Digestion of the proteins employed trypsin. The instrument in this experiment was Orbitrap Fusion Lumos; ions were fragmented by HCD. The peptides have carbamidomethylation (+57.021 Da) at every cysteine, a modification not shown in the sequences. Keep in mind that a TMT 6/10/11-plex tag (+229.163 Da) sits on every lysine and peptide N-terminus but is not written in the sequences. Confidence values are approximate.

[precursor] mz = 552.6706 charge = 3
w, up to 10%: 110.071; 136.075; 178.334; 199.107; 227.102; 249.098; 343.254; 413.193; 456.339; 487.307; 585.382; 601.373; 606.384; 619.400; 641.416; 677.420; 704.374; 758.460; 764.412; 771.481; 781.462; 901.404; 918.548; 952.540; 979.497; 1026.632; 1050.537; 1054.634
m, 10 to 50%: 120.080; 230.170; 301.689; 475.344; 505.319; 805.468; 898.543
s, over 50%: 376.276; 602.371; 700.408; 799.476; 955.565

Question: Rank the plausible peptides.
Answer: ILEDVVGVPEK
Reliability: 99%
Alternatives: -

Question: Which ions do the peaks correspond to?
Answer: 376.276 (y1 +K), 505.319 (y2 +E), 602.371 (y3 +P), 301.689 (y3^2+), 758.460 (y5 +GV), 343.254 (b1 +I), 456.339 (b2 +L), 585.382 (b3 +E), 700.408 (b4 +D), 799.476 (b5 +V), 898.543 (b6 +V), 955.565 (b7 +G), 1054.634 (b8 +V), 487.307 (y2-H2O), 781.462 (b5-H2O), 771.481 (a5), 199.107 (int(PE-CO)), 227.102 (int(PE)), 230.170 (whole tag)

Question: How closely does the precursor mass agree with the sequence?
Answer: Computed m/z 552.6710, giving -0.7 ppm error.

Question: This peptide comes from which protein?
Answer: Targeting protein for Xklp2 (TPX2, Q9ULW0), residues 466 to 476.